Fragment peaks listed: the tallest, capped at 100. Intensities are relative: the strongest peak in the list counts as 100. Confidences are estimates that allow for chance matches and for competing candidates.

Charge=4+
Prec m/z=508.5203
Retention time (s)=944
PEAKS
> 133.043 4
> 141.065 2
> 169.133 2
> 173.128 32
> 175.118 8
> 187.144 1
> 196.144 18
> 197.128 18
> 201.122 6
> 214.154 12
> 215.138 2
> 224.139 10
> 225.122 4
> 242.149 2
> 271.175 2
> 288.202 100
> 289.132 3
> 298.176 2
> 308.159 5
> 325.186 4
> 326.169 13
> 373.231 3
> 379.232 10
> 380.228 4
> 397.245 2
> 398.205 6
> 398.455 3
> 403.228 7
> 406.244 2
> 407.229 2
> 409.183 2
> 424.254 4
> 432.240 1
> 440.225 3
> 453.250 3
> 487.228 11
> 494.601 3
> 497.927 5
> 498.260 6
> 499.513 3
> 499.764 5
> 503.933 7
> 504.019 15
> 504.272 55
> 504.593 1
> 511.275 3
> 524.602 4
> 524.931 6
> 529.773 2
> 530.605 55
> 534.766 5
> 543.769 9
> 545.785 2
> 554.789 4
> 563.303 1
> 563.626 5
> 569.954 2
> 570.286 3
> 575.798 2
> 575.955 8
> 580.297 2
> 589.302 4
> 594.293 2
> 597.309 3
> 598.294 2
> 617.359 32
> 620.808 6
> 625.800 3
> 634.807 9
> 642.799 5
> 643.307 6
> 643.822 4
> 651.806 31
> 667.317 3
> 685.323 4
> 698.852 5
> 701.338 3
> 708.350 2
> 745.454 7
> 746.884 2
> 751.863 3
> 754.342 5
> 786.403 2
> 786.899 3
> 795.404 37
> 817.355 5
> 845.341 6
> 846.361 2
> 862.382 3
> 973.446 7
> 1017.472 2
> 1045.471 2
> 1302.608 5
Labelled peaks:
  175.118 y1
  288.202 y2
  403.228 y3
  504.272 y4
  617.359 y5
  745.454 y6
  373.231 y6++
  453.250 y7++
  575.798 y10++
  746.884 y13++
  795.404 y14++
  530.605 y14+++
  563.626 y15+++
  597.309 y16+++
  242.149 b2
  271.175 y2-NH3
  786.403 y14-H2O++
  224.139 b2-H2O
  225.122 b2-NH3
  325.186 b3-H2O
  326.169 b3-NH3
  424.254 b4-H2O
  432.240 b8-H2O++
  511.275 b10-H2O++
  554.789 b11-H2O++
  634.807 b12-H2O++
  698.852 b13-H2O++
  214.154 a2
  504.019 precursor-H2O++++
  169.133 internal-VP-CO
  173.128 internal-TV-CO
  187.144 internal-LT-CO
  197.128 internal-VP
  201.122 internal-TV
  215.138 internal-LT
  289.132 internal-C(cam)K
  298.176 internal-TVP
  440.225 internal-PARD
  598.294 internal-PARDGT
  133.043 immonium C(cam)
  786.899 y14-H2O++ iso1
Sequence: QLTVPARDGTSC(cam)KLTDLR [confident, 99%]
Calculated monoisotopic mass: 2030.0579 Da
Precursor error: -2.8 ppm
Explained intensity: 66%
Protein: ADAMTS-like protein 2 (Adamtsl2, Q7TSK7)
Location: 160-177

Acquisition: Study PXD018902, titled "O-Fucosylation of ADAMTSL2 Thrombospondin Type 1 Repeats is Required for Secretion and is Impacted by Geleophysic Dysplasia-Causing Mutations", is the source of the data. The origin of the sample is Mus musculus. Conditions of this sample: strain: HEK293T (expression host); material: purified recombinant ADAMTSL2-Myc-6xHis protein. Digest: trypsin. Mass spectrometer: Q Exactive. Fragmentation method: HCD.